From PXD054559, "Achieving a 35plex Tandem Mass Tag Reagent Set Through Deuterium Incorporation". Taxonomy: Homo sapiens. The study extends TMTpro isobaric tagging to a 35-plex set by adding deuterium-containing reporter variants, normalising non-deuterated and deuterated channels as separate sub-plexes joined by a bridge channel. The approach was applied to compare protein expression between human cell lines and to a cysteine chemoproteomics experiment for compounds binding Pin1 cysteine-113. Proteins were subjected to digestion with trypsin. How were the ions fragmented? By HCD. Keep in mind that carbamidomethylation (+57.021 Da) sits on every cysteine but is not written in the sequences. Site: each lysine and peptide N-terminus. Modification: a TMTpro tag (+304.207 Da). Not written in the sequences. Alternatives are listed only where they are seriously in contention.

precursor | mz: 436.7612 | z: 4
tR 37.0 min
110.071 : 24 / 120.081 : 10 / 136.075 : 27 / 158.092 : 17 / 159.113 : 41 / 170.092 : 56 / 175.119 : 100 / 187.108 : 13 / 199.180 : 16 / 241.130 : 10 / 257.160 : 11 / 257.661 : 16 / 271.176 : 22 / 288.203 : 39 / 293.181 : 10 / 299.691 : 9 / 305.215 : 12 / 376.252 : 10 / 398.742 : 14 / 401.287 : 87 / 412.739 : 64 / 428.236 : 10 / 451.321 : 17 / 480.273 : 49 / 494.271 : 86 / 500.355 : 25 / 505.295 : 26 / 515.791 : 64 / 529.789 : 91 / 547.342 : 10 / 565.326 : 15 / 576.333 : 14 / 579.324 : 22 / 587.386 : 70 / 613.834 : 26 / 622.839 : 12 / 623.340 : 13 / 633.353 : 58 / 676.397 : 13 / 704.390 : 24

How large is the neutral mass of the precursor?
With 1.00728 as the proton mass, (m/z − 1.00728) × 4 = 1743.016 Da.

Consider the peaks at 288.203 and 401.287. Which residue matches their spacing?
Observed difference: 113.084. Matching residue: leucine or isoleucine (L/I). Residue mass: 113.084.

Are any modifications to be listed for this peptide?
No.

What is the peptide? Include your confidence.
RHPEYAVSVLLR (confidence 0.99)

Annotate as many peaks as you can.
175.12 y1 | 288.20 y2 | 401.29 y3 | 500.36 y4 | 587.39 y5 | 299.69 b2^2+ | 412.74 b4^2+ | 494.27 b5^2+ | 529.79 b6^2+ | 579.32 b7^2+ | 622.84 b8^2+ | 158.09 y1-NH3 | 271.18 y2-NH3 | 633.35 y11-H2O^2+ | 613.83 b8-H2O^2+ | 159.11 int. VS-CO | 187.11 int. VS | 110.07 Imm-H | 136.08 Imm-Y | 305.22 whole tag | 623.34 b8^2+ iso1